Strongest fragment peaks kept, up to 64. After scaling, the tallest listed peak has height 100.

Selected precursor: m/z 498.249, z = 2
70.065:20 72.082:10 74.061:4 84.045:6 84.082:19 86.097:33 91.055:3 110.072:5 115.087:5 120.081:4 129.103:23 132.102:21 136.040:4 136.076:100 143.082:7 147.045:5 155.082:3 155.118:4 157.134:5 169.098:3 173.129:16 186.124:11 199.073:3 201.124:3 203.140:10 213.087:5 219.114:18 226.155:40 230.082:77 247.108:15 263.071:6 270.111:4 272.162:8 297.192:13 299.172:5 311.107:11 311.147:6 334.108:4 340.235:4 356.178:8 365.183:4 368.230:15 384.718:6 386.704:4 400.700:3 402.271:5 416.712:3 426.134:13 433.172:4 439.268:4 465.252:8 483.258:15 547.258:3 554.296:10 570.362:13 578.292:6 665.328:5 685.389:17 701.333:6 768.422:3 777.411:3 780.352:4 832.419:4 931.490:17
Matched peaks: y1 = 132.102, y2 = 203.140, y4 = 402.271, y6 = 570.362, y7 = 685.389, y8 = 832.419, y8 2+ = 416.712, b2 = 311.107, b3 = 426.134, y8-CH4SO = 768.422, y8-CH4SO 2+ = 384.718, b2-CH4SO = 247.108, b4-CH4SO = 433.172, APK internal = 297.192, M(ox)DA internal = 334.108, APKA internal = 368.230, imm. P = 70.065, imm. K-NH3 = 84.082, imm. L/I = 86.097, imm. Y = 136.076
Best match: YM(ox)DAPKAAL
Estimated probability: 99%
Also possible: none found
Modifications: oxidation on M2
Chemical formula: C44H70N10O14S
Share of listed intensity explained: 45%
Protein's organism: Homo sapiens
Residues the ladder does not order: A4-P5, K6-A7

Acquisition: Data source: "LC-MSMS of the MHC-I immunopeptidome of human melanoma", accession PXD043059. Source organism: Homo sapiens. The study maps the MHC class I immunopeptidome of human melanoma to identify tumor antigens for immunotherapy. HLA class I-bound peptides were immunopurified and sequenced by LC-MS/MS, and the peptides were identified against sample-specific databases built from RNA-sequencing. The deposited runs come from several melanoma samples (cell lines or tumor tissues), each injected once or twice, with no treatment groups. Recorded for this sample: extract: MHC class I immunoprecipitated peptides. Measurement was carried out with no protease digestion. Acquisition instrument: orbitrap.